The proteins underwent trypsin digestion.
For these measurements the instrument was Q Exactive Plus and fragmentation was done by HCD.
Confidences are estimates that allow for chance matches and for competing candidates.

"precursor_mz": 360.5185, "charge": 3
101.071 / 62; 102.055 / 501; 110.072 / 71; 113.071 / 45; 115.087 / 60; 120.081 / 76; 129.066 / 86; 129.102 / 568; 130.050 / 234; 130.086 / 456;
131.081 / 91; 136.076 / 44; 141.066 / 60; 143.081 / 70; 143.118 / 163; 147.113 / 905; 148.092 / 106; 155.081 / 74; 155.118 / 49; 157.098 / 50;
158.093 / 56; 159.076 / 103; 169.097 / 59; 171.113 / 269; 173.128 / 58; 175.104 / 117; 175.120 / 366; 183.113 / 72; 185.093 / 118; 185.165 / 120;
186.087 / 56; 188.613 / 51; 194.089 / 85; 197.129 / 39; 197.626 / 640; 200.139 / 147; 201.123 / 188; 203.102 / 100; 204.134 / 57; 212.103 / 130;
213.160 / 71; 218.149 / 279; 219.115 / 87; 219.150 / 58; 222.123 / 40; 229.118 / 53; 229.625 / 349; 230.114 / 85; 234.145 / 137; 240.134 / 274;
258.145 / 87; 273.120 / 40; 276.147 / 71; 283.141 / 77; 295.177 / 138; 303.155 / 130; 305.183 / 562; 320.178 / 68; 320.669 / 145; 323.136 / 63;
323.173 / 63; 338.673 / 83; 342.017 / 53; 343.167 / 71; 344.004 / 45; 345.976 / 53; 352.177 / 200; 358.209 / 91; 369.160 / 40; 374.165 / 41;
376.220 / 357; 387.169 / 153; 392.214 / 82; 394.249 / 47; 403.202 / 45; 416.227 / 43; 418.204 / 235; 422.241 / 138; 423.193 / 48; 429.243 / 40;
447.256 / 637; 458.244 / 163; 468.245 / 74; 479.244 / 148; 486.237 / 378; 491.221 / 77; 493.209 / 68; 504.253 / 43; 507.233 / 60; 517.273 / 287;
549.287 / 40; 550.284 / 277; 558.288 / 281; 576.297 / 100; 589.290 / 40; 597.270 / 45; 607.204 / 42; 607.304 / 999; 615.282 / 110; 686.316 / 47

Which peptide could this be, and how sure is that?
1. EKM[Oxidation]VEAASAK (99%)

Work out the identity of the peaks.
y1 (147.113) | y5 (447.256) | y1-H2O (129.102) | y3 (305.183) | a1 (102.055) | y1-NH3 (130.086) | b4-H2O (486.237) | y4 (376.220) | y6-H2O (558.288) | y2 (218.149) | b2-H2O (240.134) | y2-NH3 (201.123) | b3-H2O (387.169) | y2-H2O (200.139) | AAS-H2O internal (212.103) | b5-H2O (615.282) | y6 (576.297) | y4-H2O (358.209) | b2 (258.145) | AAS internal (230.114) | b3-H2O²⁺ (194.089) | y4²⁺ (188.613) | b8-NH3²⁺ (423.193) | b6-H2O (686.316) | b4 (504.253) | y5-H2O (429.243)

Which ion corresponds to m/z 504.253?
That peak, m/z 504.253, is b4: the first 4 residues (EKMV), charge 1+.